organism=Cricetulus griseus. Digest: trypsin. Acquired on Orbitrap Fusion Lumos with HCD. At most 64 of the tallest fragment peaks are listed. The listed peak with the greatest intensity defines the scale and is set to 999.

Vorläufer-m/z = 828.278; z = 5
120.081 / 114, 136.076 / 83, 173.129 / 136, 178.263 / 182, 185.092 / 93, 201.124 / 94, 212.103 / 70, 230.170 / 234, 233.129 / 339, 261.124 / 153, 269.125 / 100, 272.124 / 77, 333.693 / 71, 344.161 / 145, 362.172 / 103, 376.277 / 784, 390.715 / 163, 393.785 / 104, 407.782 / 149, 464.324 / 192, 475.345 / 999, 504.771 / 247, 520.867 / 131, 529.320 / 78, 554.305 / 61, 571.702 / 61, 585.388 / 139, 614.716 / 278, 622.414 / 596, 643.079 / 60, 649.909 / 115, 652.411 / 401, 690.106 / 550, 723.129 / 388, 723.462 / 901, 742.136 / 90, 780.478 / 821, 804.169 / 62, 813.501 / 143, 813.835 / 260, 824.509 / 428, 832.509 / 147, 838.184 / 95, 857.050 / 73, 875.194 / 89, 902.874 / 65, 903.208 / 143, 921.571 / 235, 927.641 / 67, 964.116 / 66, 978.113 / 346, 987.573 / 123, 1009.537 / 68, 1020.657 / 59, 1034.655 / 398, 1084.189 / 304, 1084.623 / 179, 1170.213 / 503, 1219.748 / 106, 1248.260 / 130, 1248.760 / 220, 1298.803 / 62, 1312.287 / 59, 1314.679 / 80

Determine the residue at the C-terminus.
K, that is, lysine.

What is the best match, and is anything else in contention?
[TMT6plex]-K[TMT6plex]NIILEEGK[TMT6plex]EILVGDVGQTVDDPYTTFVK[TMT6plex]
Reliability: confident, 99%

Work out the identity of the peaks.
* 376.28 = y1
* 475.35 = y2
* 622.41 = y3
* 723.46 = y4
* 824.51 = y5
* 987.57 = y6
* 1084.62 = y7
* 1314.68 = y9
* 407.78 = b3²⁺
* 927.64 = b4
* 464.32 = b4²⁺
* 520.87 = b5²⁺
* 585.39 = b6²⁺
* 1298.80 = b7
* 649.91 = b7²⁺
* 857.05 = b9²⁺
* 571.70 = b9³⁺
* 921.57 = b10²⁺
* 614.72 = b10³⁺
* 978.11 = b11²⁺
* 652.41 = b11³⁺
* 1034.66 = b12²⁺
* 690.11 = b12³⁺
* 1084.19 = b13²⁺
* 723.13 = b13³⁺
* 742.14 = b14³⁺
* 1170.21 = b15²⁺
* 780.48 = b15³⁺
* 1219.75 = b16²⁺
* 813.50 = b16³⁺
* 1248.26 = b17²⁺
* 832.51 = b17³⁺
* 1312.29 = b18²⁺
* 875.19 = b18³⁺
* 173.13 = int. TV-CO
* 201.12 = int. TV
* 233.13 = int. PY-CO
* 261.12 = int. PY
* 272.12 = int. VGD
* 344.16 = int. PYT-H2O
* 362.17 = int. PYT
* 120.08 = immonium F
* 136.08 = immonium Y
* 230.17 = tag ion
* 813.84 = b16³⁺ isotope
* 1248.76 = b17²⁺ isotope